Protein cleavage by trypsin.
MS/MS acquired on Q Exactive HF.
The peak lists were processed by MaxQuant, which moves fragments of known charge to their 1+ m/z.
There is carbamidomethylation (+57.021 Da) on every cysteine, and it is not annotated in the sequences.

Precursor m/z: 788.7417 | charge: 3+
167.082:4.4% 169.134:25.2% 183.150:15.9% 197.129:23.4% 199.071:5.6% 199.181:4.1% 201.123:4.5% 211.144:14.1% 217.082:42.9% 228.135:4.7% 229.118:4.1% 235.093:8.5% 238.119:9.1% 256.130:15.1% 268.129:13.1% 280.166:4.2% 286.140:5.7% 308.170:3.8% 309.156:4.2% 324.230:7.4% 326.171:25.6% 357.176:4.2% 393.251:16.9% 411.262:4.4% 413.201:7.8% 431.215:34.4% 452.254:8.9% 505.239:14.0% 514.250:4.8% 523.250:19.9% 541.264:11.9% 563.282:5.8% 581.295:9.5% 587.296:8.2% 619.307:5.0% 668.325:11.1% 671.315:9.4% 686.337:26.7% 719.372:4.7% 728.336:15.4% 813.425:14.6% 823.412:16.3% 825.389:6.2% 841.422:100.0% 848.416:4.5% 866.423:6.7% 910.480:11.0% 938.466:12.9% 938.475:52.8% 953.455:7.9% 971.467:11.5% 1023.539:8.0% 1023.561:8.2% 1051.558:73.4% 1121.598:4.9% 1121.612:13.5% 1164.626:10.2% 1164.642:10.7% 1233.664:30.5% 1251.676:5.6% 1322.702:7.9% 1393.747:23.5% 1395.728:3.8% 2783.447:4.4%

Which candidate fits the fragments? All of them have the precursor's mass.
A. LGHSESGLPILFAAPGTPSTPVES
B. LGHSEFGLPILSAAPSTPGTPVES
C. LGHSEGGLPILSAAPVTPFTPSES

Option B: LGHSEFGLPILSAAPSTPGTPVES. How many b and y ions match? 7 for A, 14 for B and 3 for C.

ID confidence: confident
Labelled peaks: 235.093 is y2; 431.215 is y4; 686.337 is y7; 971.467 is y10; 308.170 is b3; 671.315 is b6; 728.336 is b7; 841.422 is b8; 938.475 is b9; 1051.558 is b10; 1164.642 is b11; 1251.676 is b12; 1322.702 is b13; 1393.747 is b14; 217.082 is y2-H2O; 413.201 is y4-H2O; 514.250 is y5-H2O; 668.325 is y7-H2O; 953.455 is y10-H2O; 823.412 is b8-H2O; 1233.664 is b12-H2O; 813.425 is a8; 910.480 is a9; 1023.561 is a10; 169.134 is int PV-CO; 183.150 is int LP-CO; 197.129 is int PV; 201.123 is int LS; 211.144 is int LP; 229.118 is int VE; 238.119 is int APS-H2O; 256.130 is int APS; 268.129 is int PST-H2O; 286.140 is int PST; 324.230 is int LPI; 326.171 is int PVE; 357.176 is int APST; 411.262 is int PILS; 452.254 is int PGTPV; 541.264 is int PSTPGT; 581.295 is int PGTPVE